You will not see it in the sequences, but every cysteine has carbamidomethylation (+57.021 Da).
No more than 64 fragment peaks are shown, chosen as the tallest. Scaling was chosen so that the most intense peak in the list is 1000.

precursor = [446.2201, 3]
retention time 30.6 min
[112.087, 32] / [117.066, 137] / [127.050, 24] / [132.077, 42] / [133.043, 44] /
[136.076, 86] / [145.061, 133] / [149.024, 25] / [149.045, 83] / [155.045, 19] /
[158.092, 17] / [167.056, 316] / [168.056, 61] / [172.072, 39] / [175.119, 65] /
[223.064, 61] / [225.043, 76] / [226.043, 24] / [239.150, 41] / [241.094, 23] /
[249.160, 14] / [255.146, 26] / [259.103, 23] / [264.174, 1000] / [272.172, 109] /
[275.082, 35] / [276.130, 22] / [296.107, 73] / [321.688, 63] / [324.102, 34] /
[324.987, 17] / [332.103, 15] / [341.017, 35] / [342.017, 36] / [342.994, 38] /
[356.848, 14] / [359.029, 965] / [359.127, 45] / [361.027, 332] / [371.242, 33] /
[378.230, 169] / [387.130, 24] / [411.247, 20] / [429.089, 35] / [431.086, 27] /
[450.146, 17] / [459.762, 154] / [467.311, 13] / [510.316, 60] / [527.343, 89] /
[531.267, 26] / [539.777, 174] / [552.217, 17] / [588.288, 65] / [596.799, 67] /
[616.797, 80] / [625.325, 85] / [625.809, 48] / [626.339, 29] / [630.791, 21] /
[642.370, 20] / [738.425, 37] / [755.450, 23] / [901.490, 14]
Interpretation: SGNCYLDVRPR - 0.99
Modified residues: only the fixed ones
Monoisotopic mass: 1335.6354 Da
Error: +2.3 ppm
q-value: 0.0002
Observed mass: 1335.638 Da
Fragment matches: 112.087 -> imm(R-NH3) | 117.066 -> a2 | 127.050 -> b2-H2O | 133.043 -> imm(C(cam)) | 136.076 -> imm(Y) | 145.061 -> b2 | 158.092 -> y1-NH3 | 172.072 -> internal-GN | 175.119 -> y1 | 241.094 -> b3-H2O | 255.146 -> y2-NH3 | 259.103 -> b3 | 264.174 -> y4^2 | 272.172 -> y2 | 275.082 -> internal-NC | 296.107 -> internal-CY-CO | 321.688 -> y5^2 | 324.102 -> internal-CY | 332.103 -> internal-GNC | 378.230 -> y6^2 | 411.247 -> y3-NH3 | 459.762 -> y7^2 | 510.316 -> y4-NH3 | 527.343 -> y4 | 531.267 -> y8-NH3^2 | 539.777 -> y8^2 | 552.217 -> internal-CYLD | 588.288 -> y9-NH3^2 | 596.799 -> y9^2 | 616.797 -> y10-NH3^2 | 642.370 -> y5 | 738.425 -> y6-NH3 | 755.450 -> y6 | 901.490 -> y7-NH3

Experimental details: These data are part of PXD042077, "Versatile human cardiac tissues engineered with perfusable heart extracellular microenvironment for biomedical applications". Source organism: Sus scrofa domesticus. Sample details: material: decellularized heart extracellular matrix hydrogel. The digestion used trypsin. Fragmentation: HCD; instrument: Q Exactive HF.